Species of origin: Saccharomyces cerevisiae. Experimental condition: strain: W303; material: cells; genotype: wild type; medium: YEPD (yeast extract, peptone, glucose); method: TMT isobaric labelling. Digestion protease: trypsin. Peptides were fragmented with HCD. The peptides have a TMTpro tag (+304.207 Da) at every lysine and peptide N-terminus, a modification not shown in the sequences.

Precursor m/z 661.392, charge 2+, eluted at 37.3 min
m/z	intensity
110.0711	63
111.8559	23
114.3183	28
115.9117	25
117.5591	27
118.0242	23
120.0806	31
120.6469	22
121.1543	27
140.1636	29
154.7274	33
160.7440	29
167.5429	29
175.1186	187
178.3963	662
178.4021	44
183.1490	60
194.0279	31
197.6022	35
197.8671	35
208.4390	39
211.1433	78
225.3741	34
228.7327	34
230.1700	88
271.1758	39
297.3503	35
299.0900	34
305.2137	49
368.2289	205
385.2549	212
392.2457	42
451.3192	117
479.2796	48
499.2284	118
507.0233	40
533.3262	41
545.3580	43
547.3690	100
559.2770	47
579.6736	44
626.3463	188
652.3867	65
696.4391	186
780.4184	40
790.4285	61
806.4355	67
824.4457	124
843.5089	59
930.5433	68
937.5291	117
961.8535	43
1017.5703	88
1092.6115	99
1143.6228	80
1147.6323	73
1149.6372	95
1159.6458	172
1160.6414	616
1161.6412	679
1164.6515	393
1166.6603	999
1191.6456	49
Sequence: SSFPTIPLR - firm
Modified residues: only the fixed ones | Calculated monoisotopic mass: 1320.7726 Da | Share of listed intensity explained: 23% | Bond coverage: 6 of 8 | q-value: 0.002 | Residues the ladder does not order: P4-T5, P7-L8
Assigned peaks: imm F at 120.08, y1 at 175.12, y2-NH3 at 271.18, whole tag at 305.21, y3-NH3 at 368.23, y3 at 385.25, b1 at 392.25, b2 at 479.28, b3 at 626.35, prec-H2O^2 at 652.39, y6 at 696.44, b5-H2O at 806.44, b5 at 824.45, y7 at 843.51, y8 at 930.54, b6 at 937.53